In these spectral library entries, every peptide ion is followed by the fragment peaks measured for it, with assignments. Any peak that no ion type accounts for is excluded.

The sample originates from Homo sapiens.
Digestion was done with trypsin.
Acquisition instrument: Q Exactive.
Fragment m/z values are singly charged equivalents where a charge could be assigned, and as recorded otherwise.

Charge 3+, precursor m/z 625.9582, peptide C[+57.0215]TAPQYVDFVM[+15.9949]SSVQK
257.16	241	y2-18
258.15	553	y2-17
275.17	668	y2
315.11	772	b3-18
333.12	979	b3
362.17	205	VDF internal
374.24	184	y3
378.17	111	YVD internal
389.18	999	PQY internal
461.27	209	y4
540.22	109	b5-18
548.31	801	y5
558.24	760	b5
603.28	792	PQYVD internal
631.34	537	y6-64
695.34	725	y6
721.29	172	b6
730.41	200	y7-64
992.51	598	y9-64
1056.50	140	y9
Conf.: near certain